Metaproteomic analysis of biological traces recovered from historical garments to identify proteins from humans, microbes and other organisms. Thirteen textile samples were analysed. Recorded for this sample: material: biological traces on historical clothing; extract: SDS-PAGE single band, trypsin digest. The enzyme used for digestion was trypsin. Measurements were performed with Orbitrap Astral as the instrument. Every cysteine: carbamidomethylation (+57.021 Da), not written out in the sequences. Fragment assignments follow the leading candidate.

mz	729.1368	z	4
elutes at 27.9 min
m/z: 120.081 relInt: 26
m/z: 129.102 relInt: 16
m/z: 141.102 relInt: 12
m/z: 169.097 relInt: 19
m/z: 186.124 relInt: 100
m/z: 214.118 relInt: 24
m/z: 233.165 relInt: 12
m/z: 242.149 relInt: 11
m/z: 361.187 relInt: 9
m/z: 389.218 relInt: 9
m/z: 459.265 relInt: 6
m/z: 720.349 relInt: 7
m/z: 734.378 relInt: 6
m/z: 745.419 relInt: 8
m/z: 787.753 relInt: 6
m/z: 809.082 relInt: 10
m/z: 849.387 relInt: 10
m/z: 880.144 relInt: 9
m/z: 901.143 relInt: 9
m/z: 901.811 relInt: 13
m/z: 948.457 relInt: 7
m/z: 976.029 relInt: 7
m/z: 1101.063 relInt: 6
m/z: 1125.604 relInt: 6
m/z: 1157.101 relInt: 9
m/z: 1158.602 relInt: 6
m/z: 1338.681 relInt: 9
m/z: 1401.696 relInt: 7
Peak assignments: imm(F) 120.081, a2+ 186.124, b2+ 214.118, internal LQ 242.149, b3+ 361.187, internal FLQ 389.218, y4+ 459.265, y6+ 720.349, y7+ 849.387, y8+ 948.457, b10-H2O+ 1125.604
Suggested sequence: NVFLQLNADKIAGKPENIVENM(+15.99)INGR
Conf.: 0.90
Explained intensity: 57%
Bond coverage: 6 of 25
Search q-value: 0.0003
Observed mass: 2912.518 Da
Order not fixed by the main ion series: N1-V2, L4-I18, N21-M22, I23-R26